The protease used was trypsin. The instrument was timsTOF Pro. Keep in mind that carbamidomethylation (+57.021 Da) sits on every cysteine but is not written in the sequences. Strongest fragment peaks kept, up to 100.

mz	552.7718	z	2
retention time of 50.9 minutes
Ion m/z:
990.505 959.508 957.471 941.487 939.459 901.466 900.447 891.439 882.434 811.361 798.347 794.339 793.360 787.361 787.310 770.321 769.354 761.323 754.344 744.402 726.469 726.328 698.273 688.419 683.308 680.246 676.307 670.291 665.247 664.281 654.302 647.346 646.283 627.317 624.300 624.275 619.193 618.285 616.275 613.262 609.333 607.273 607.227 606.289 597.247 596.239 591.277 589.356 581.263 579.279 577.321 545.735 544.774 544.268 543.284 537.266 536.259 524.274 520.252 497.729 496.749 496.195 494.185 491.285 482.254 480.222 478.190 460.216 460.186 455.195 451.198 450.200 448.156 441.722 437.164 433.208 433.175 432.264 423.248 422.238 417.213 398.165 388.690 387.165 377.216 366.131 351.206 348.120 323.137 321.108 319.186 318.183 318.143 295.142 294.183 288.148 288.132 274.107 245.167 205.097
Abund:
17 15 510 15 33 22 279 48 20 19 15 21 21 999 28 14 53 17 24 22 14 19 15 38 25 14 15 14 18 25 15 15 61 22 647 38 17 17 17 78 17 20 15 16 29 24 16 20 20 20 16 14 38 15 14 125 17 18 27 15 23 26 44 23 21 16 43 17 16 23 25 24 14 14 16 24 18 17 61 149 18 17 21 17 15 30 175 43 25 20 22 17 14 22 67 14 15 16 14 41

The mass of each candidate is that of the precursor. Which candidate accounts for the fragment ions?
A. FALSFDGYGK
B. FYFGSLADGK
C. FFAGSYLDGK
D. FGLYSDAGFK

Answer: D, FGLYSDAGFK. Matched ions (b and y): 1 for A, 2 for B, 2 for C and 13 for D.

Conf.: near certain
Fragment annotation: b2 (205.097) | y2 (294.183) | b3 (318.183) | int(YSD-H2O) (348.120) | y3 (351.206) | int(YSD) (366.131) | y4 (422.238) | int(YSDA) (437.164) | y8-H2O 2+ (441.722) | y5 (537.266) | parent-NH3 2+ (544.268) | y6-H2O (606.289) | y6-NH3 (607.273) | y6 (624.300) | b6 (683.308) | b7 (754.344) | y7-H2O (769.354) | y7-NH3 (770.321) | y7 (787.361) | b8-H2O (793.360) | b8 (811.361) | y8-H2O (882.434) | y8 (900.447) | y9-H2O (939.459) | y9 (957.471)